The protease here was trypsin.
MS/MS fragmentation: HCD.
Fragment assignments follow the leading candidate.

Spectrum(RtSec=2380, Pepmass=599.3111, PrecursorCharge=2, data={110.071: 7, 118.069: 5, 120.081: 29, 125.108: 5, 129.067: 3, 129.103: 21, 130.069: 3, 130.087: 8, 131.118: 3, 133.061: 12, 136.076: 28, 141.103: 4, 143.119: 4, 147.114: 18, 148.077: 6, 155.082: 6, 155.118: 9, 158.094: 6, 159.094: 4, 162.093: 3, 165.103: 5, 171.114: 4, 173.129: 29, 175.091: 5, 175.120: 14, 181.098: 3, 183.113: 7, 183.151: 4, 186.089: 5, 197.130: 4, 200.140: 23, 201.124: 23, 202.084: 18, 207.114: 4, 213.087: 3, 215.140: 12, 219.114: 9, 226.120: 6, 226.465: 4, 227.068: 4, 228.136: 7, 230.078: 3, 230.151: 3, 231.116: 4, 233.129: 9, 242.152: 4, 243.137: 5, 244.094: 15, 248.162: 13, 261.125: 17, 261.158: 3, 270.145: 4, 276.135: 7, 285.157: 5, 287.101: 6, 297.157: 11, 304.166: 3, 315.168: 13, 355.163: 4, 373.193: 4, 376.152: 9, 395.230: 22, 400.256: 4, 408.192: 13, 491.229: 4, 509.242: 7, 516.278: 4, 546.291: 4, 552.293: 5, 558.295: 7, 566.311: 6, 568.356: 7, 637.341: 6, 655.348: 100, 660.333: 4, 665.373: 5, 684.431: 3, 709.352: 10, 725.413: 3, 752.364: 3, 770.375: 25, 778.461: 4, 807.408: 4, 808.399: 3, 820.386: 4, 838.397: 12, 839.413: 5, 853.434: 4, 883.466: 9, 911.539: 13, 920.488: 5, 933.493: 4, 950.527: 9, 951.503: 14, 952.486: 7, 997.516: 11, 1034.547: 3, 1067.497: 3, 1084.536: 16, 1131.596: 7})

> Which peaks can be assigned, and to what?
147.114 = y1+ +K, 248.162 = y2+ +T, 395.230 = y3+ +F, 558.295 = y4+ +Y, 655.348 = y5+ +P, 770.375 = y6+ +D, 883.466 = y7+ +I, 1084.536 = y9+ +SN, 201.124 = b2+ +LS, 315.168 = b3+ +N, 129.103 = y1-H2O+, 130.087 = y1-NH3+, 230.151 = y2-H2O+, 637.341 = y5-H2O+, 752.364 = y6-H2O+, 183.113 = b2-H2O+, 297.157 = b3-H2O+, 173.129 = a2+, 200.140 = internal NI-CO, 202.084 = internal SN, 213.087 = internal DP, 228.136 = internal NI, 233.129 = internal PY-CO, 261.125 = internal PY, 376.152 = internal DPY, 408.192 = internal PYF, 509.242 = internal PYFT, 120.081 = immonium F, 136.076 = immonium Y

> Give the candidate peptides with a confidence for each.
LSNIDPYFTK
Probability correct: 99%

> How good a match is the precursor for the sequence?
The mass error is -0.1 ppm, as the calculated m/z is 599.3111.